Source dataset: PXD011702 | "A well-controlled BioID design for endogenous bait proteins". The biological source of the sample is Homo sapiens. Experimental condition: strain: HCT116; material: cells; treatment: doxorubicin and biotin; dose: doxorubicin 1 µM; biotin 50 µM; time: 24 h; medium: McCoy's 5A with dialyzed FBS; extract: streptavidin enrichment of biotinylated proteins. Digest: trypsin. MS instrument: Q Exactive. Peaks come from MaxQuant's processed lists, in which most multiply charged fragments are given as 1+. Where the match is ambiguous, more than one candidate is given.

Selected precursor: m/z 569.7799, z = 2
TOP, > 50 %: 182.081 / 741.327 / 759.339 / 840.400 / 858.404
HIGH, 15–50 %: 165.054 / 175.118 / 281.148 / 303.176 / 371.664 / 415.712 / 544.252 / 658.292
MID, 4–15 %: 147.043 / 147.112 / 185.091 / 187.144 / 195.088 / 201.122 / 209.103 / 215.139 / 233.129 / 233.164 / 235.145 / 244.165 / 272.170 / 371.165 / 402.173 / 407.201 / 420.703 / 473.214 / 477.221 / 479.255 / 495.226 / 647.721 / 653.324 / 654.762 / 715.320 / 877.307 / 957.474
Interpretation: YTHAANTVVY
Posterior probability: 99%
Could also be: -
Precursor mass error: -0.2 ppm
Matched intensity: 73%
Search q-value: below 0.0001
Source protein: WD repeat-containing protein 82 (WDR82, Q6UXN9)
Taxon: Homo sapiens
Cleavage: one end was not made by the enzyme
Peaks accounted for: 182.081 (y1), 201.122 (internal TV), 209.103 (internal HA), 281.148 (y2), 371.165 (b7-H2O^2+), 371.664 (b7-NH3^2+), 402.173 (b3), 420.703 (b8-H2O^2+), 473.214 (b4), 544.252 (b5), 658.292 (b6), 741.327 (b7-H2O), 759.339 (b7), 840.400 (b8-H2O), 858.404 (b8), 957.474 (b9)